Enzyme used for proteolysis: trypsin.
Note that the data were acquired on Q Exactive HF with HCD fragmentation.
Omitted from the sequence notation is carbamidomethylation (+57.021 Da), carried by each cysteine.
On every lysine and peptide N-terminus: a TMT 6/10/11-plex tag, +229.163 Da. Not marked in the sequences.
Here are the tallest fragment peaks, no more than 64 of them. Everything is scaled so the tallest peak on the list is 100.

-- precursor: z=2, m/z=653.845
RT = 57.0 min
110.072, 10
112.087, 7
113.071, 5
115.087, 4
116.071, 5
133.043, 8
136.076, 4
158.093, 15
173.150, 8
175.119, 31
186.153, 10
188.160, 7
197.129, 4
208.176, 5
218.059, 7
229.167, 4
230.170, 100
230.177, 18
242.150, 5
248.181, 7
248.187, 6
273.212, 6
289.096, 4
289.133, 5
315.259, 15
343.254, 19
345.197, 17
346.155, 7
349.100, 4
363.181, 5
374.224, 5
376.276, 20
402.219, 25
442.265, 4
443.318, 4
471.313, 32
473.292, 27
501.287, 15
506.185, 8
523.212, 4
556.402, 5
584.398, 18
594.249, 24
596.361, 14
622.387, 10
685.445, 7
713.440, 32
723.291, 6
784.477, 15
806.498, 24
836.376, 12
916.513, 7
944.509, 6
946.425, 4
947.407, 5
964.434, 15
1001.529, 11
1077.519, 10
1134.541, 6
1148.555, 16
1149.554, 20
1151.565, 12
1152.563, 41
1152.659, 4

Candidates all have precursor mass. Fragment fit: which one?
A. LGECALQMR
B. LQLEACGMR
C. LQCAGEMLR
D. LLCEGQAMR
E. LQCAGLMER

Result: B, LQLEACGMR. How many b and y ions match? 4 for A, 14 for B, 5 for C, 4 for D and 5 for E.

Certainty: confident
Assigned peaks: Imm-R-NH3 = 112.087 | Imm-C(cam) = 133.043 | y_1-NH3 = 158.093 | y_1 = 175.119 | intact tag = 230.170 | int ACG = 289.096 | y_2-NH3 = 289.133 | a_1 = 315.259 | b_1 = 343.254 | y_3-NH3 = 346.155 | int CGM = 349.100 | y_3 = 363.181 | a_2 = 443.318 | b_2 = 471.313 | y_4-NH3 = 506.185 | y_4 = 523.212 | a_3 = 556.402 | b_3 = 584.398 | y_5 = 594.249 | a_4 = 685.445 | b_4 = 713.440 | y_6 = 723.291 | b_5 = 784.477 | y_7 = 836.376 | a_6 = 916.513 | b_6 = 944.509 | y_8-H2O = 946.425 | y_8-NH3 = 947.407 | y_8 = 964.434 | b_7 = 1001.529